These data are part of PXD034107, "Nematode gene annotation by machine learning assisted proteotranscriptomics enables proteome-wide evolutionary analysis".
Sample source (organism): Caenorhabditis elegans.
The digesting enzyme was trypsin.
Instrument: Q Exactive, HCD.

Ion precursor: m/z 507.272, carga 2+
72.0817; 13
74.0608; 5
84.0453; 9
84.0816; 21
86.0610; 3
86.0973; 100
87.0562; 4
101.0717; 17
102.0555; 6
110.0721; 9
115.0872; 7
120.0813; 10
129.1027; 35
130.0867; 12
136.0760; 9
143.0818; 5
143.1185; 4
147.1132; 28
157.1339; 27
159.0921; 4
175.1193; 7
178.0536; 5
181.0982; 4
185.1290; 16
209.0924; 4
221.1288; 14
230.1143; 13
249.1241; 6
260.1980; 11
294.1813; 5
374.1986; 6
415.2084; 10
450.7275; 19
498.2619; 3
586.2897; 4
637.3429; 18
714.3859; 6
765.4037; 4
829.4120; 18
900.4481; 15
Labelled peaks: 84.05: imm. E-H2O; 84.08: imm. K-NH3; 86.10: imm. L/I; 102.06: imm. E; 120.08: imm. F; 129.10: y(1)-H2O; 130.09: y(1)-NH3; 136.08: imm. Y; 147.11: y(1); 157.13: a(2); 185.13: b(2); 294.18: y(2); 415.21: y(6)²⁺; 450.73: y(7)²⁺; 498.26: precursor-H2O²⁺; 586.29: y(4); 714.39: y(5); 829.41: y(6); 900.45: y(7)
Likeliest peptide: LADKEYFK (confidence 0.99)
Formula: C48H72N10O14
Bonds covered: 6 of 7
Protein: RNAi-Induced Longevity (ril-1, O17694)